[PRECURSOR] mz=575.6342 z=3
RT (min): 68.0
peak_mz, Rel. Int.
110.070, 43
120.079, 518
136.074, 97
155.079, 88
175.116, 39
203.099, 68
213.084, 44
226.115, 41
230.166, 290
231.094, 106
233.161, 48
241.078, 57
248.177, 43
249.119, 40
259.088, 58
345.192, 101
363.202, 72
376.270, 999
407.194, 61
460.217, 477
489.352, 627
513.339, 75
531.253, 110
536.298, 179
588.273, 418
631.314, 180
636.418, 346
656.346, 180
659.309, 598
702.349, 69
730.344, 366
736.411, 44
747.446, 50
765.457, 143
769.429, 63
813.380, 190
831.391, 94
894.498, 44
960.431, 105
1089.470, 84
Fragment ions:
mz,ion
120.079,imm. F
203.099,int TE-CO
213.084,int TE-H2O
230.166,intact tag
231.094,int TE
241.078,int EE-H2O
259.088,int EE
345.192,b1
376.270,y1
460.217,b2
489.352,y2
531.253,b3
588.273,b4
631.314,a5
636.418,y3
659.309,b5
702.349,a6
730.344,b6
747.446,y4-H2O
765.457,y4
813.380,b7-H2O
831.391,b7
894.498,y5
960.431,b8
1089.470,b9
Shortlist:
  [+229.1629]-DN[+0.9840]AGAATEEFIK[+229.1629]	0.99
PTMs: a TMT 6/10/11-plex tag on the N-terminus, deamidation on N2 and a TMT 6/10/11-plex tag on K12
Share of listed intensity explained: 85%
Backbone bonds with an ion: 11 of 11
Protein match: Fructose-bisphosphate aldolase C (Aldoc, P05063)
Residues: 319-330
Species: Mus musculus
Neutral mass: 1723.881 Da

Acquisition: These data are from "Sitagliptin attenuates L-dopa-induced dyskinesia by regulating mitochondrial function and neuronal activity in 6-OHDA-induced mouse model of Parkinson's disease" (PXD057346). In terms of species, the sample is from Mus musculus. Sample conditions: run type: fraction series; material: striatum; mixed conditions: vehicle + L-dopa and sitagliptin + L-dopa; fraction: fraction 01. Peptides were produced with trypsin as the protease. Instrument: Orbitrap Exploris 240, HCD.